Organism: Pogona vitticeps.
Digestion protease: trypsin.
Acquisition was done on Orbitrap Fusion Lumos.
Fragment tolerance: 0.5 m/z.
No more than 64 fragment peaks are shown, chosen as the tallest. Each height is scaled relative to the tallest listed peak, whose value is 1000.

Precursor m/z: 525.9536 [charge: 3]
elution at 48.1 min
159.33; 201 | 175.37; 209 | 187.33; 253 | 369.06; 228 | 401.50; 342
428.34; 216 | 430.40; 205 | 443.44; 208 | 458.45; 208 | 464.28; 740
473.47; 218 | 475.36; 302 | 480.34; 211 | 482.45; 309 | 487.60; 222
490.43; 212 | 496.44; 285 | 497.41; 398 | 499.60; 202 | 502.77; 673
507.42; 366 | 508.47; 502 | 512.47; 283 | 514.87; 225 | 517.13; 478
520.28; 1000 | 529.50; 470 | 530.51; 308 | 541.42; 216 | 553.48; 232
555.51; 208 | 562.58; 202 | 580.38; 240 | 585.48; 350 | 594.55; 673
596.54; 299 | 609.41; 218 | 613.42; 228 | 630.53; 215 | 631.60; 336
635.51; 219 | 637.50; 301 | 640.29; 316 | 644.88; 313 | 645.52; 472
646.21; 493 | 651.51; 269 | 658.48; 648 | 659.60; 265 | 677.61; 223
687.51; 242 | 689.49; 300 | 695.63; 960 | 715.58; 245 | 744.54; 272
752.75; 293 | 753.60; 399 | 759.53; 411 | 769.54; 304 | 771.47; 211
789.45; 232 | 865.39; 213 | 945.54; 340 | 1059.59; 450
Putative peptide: ADTTKNWTEKILR
Confidence in the match: 0.99
Competing matches: -
Chemical formula: C69H114N20O22 | Calculated monoisotopic mass: 1574.8417 Da | Mass error: -1.7 ppm | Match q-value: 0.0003 | Source protein: Endophilin-B2 (SH3GLB2, A0ABM5F774) | Organism: Pogona vitticeps | Measured neutral mass: 1574.839 Da
Fragment assignments:
159.33; 201 Imm-W | 175.37; 209 y1 | 187.33; 253 none | 369.06; 228 none | 401.50; 342 y3
428.34; 216 none | 430.40; 205 y10+++ or b11+++ | 443.44; 208 none | 458.45; 208 none | 464.28; 740 none
473.47; 218 y7++ | 475.36; 302 none | 480.34; 211 none | 482.45; 309 none | 487.60; 222 none
490.43; 212 none | 496.44; 285 none | 497.41; 398 none | 499.60; 202 none | 502.77; 673 none
507.42; 366 none | 508.47; 502 none | 512.47; 283 y4-NH3 | 514.87; 225 none | 517.13; 478 b5
520.28; 1000 precursor-H2O+++ | 529.50; 470 y4 | 530.51; 308 none | 541.42; 216 none | 553.48; 232 none
555.51; 208 none | 562.58; 202 none | 580.38; 240 none | 585.48; 350 none | 594.55; 673 y9++
596.54; 299 none | 609.41; 218 none | 613.42; 228 none | 630.53; 215 none | 631.60; 336 none
635.51; 219 none | 637.50; 301 none | 640.29; 316 none | 644.88; 313 y10++ or b11++ | 645.52; 472 none
646.21; 493 none | 651.51; 269 none | 658.48; 648 y5 | 659.60; 265 y5 isotope | 677.61; 223 none
687.51; 242 none | 689.49; 300 none | 695.63; 960 y11++ | 715.58; 245 none | 744.54; 272 none
752.75; 293 none | 753.60; 399 none | 759.53; 411 y6 | 769.54; 304 none | 771.47; 211 none
789.45; 232 none | 865.39; 213 none | 945.54; 340 y7 | 1059.59; 450 y8